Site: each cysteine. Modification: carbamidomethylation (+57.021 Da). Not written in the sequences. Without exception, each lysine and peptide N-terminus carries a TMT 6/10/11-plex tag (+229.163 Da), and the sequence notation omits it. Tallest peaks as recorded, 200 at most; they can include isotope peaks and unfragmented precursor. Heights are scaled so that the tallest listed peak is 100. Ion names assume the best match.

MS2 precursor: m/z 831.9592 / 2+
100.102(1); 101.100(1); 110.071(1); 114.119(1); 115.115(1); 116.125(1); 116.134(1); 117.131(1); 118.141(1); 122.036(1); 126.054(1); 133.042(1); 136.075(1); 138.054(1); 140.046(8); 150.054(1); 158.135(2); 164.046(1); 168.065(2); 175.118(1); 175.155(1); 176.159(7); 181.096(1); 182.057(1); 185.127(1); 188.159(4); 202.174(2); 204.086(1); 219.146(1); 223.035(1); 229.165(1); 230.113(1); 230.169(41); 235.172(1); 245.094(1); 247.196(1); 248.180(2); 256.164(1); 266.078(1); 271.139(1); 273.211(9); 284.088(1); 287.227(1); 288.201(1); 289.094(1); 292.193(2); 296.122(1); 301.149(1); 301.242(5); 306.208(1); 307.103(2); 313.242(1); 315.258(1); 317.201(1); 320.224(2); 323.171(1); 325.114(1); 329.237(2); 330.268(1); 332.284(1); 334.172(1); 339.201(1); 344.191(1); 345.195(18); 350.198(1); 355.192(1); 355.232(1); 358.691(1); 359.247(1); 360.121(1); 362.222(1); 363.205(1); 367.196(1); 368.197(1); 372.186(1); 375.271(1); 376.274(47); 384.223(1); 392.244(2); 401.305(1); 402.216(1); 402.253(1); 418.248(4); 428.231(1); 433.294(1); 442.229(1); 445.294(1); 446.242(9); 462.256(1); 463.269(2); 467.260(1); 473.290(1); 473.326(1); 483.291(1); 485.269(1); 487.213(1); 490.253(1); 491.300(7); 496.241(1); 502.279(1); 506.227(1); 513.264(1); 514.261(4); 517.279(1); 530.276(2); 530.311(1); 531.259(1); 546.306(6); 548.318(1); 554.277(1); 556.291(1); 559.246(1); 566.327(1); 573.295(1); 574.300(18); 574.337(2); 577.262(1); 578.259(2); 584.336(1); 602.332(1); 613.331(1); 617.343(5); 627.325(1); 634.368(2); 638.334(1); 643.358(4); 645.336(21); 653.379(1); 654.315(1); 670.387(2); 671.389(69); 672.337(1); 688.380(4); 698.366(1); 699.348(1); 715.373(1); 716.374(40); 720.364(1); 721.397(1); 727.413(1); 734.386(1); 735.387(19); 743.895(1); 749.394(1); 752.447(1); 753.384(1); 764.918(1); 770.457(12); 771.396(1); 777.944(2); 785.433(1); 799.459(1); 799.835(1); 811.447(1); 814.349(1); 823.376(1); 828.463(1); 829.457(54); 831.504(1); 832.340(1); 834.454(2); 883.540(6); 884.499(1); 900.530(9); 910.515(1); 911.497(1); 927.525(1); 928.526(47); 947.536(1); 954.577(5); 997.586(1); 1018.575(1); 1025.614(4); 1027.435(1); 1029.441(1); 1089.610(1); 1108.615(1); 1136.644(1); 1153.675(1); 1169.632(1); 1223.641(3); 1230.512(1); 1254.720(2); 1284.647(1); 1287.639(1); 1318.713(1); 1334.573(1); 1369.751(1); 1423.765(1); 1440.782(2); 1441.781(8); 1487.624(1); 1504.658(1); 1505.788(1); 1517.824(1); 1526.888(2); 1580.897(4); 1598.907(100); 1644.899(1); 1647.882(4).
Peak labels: 376.274 y1, 491.300 y2, 638.334 y3, 735.387 y4, 834.454 y5, 947.536 y6, 1018.575 y7, 1089.610 y8, 1318.713 y10, 345.195 b1, 446.242 b2, 574.300 b3, 645.336 b4, 716.374 b5, 829.457 b6, 928.526 b7, 1287.639 b10, 359.247 y1-NH3, 473.290 y2-H2O, 574.337 y3-CH4SO, 671.389 y4-CH4SO, 770.457 y5-CH4SO, 883.540 y6-CH4SO, 954.577 y7-CH4SO, 1025.614 y8-CH4SO, 1153.675 y9-CH4SO, 1254.720 y10-CH4SO, 428.231 b2-H2O, 556.291 b3-H2O, 627.325 b4-H2O, 698.366 b5-H2O, 699.348 b5-NH3, 811.447 b6-H2O, 910.515 b7-H2O, 911.497 b7-NH3, 1108.615 b9-CH4SO, 1223.641 b10-CH4SO, 317.201 a1, 418.248 a2, 546.306 a3, 617.343 a4, 688.380 a5, 900.530 a7, 185.127 internal AL, 230.113 internal TQ, 245.094 internal PM(ox), 256.164 internal AAL, 271.139 internal QAA, 301.149 internal TQA, 355.232 internal AALV, 360.121 internal PM(ox)D, 372.186 internal TQAA, 384.223 internal QAAL, 230.169 cleaved tag
ID: DTQAALVPM(ox)DK
Est. probability: 0.99
Modifications: oxidation on M9; Monoisotopic mass: 1661.9064 Da; Intensity explained: 64%; Protein: VWFA domain-containing protein (NEMVEDRAFT_v1g207953, A7S7E3); Species: Nematostella vectensis

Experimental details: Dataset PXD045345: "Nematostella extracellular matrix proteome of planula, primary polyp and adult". Derived from Nematostella vectensis. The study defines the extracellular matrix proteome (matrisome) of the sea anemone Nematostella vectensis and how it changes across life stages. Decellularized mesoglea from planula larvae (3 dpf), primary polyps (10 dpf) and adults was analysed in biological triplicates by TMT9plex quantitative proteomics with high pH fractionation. Recorded for this sample: material: decellularized mesoglea (extracellular matrix). The proteins were cleaved with trypsin. The instrument used was Q Exactive.